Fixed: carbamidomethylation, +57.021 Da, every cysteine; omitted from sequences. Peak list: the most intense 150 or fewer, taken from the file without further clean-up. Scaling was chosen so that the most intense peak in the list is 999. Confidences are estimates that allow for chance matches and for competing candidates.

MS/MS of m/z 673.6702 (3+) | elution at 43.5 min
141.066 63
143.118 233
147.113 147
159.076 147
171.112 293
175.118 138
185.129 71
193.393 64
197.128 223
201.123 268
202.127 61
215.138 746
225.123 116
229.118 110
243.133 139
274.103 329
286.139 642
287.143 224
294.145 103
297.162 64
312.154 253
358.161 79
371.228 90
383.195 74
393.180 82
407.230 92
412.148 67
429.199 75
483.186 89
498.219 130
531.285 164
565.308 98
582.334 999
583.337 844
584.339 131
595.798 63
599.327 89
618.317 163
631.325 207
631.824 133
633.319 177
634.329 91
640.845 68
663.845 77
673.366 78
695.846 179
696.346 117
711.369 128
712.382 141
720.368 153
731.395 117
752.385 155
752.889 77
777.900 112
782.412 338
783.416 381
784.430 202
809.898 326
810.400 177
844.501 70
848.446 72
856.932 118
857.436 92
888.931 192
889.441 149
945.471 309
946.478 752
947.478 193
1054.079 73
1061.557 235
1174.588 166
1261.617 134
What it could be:
- ELSADLEAEGGVKSPEM[Oxidation]LK (99%)
Modifications: oxidation on M17
Intensity explained: 40%
Protein: Nephrocystin 3-like N-terminal domain-containing protein (ASPBRDRAFT_162737, A0A1L9U5M6)
Species: Aspergillus brasiliensis
Neutral mass: 2017.989 Da
Annotated peaks: {"147.113": "y1", "215.138": "a2", "225.123": "b2-18", "243.133": "b2", "274.103": "internal SAD", "312.154": "b3-18", "358.161": "internal DLE", "383.195": "b4-18", "407.230": "y3", "429.199": "internal ADLE", "498.219": "b5-18", "531.285": "y10^2", "595.798": "y11^2", "599.327": "y12-64^2", "631.325": "y12^2", "631.824": "y12^2 13C", "633.319": "y5", "663.845": "y13-64^2", "695.846": "y13^2", "696.346": "y13^2 13C", "720.368": "y6", "752.385": "y14^2", "752.889": "y14^2 13C", "777.900": "y15-64^2", "809.898": "y15^2", "810.400": "y15^2 13C", "848.446": "y7", "856.932": "y17-64^2", "857.436": "y17-64^2 13C", "888.931": "y17^2", "945.471": "y18^2", "1061.557": "y10", "1261.617": "y12"}

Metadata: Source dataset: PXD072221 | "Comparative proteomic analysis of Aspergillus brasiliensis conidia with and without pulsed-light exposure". The sample was taken from Aspergillus brasiliensis CBS 101740. Proteins were subjected to digestion with trypsin. Spectra from Q Exactive HF.